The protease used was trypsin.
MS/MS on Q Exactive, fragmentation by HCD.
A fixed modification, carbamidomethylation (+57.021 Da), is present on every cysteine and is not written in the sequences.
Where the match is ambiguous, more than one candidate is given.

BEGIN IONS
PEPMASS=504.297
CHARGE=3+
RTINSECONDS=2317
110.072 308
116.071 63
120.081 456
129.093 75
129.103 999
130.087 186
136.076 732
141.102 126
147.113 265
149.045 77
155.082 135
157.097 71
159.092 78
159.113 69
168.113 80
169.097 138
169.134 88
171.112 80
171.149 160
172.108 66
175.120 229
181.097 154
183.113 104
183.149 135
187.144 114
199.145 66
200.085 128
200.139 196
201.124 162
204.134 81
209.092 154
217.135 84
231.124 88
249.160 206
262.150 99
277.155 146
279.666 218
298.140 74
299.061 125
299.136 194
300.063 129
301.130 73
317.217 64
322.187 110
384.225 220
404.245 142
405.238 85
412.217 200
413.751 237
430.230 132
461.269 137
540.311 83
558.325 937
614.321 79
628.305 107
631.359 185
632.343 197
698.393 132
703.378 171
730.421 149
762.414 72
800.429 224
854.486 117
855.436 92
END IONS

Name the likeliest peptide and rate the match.
GVKHYLGVVPGSGIK
Posterior probability: 99%

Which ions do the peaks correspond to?
129.103 a2, 558.325 y6, 136.076 immonium Y, 110.072 immonium H, 147.113 y1, 279.666 y6^2+, 249.160 internal-YL-28, 412.217 internal-PGSGI, 299.136 internal-PGSG, 130.087 y1-17, 171.149 internal-VV-28, 277.155 internal-YL, 404.245 y4, 461.269 y5, 155.082 internal-PG, 698.393 b6, 854.486 b8, 540.311 y6-18, 171.112 internal-LG, 301.130 internal-HY, 157.097 b2, 159.113 y3^2+, 199.145 internal-VV, 317.217 y3

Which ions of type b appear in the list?
b2, b6 and b8.

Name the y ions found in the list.
y1, y3, y4, y5 and y6.

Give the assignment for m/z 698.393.
m/z 698.393 is due to b6, that is, the first 6 residues (GVKHYL), charge 1+.

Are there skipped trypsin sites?
Cleavage did not occur after K3; the total is 1.